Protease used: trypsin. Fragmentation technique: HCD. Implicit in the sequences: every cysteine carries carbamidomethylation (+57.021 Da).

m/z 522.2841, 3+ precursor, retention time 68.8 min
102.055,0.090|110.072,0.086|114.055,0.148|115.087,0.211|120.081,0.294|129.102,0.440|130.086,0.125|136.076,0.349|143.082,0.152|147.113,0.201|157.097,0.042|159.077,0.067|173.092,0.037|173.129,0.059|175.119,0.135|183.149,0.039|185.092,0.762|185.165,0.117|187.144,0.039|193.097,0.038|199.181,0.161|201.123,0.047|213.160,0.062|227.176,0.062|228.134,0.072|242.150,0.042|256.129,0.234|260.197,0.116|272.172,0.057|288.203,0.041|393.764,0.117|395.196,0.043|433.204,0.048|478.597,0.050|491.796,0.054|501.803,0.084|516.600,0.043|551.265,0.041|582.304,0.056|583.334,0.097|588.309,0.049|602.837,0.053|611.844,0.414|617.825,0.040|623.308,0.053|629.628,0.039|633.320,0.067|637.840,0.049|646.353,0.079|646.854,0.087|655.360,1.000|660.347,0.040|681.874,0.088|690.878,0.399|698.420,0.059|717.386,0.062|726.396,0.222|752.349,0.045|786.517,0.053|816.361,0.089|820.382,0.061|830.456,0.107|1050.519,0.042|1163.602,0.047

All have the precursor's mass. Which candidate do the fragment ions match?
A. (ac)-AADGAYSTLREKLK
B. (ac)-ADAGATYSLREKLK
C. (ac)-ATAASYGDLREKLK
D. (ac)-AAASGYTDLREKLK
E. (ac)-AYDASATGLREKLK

(ac)-AAASGYTDLREKLK, labeled D.

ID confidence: high, 99%
Peak identities: {"y1": 147.113, "y2": 260.197, "y6": 786.517, "y6(2+)": 393.764, "y8(2+)": 501.803, "y9(2+)": 583.334, "y10(2+)": 611.844, "y11(2+)": 655.360, "y12(2+)": 690.878, "y13(2+)": 726.396, "b1": 114.055, "b2": 185.092, "b3": 256.129, "y1-H2O": 129.102, "y1-NH3": 130.086, "y10-H2O(2+)": 602.837, "y11-H2O(2+)": 646.353, "y12-H2O(2+)": 681.874, "y13-H2O(2+)": 717.386, "a2": 157.097, "a3": 228.134, "AA-CO internal": 115.087, "AA internal": 143.082, "AS internal": 159.077, "E immonium": 102.055, "Y immonium": 136.076, "y11-H2O(2+) isotope": 646.854}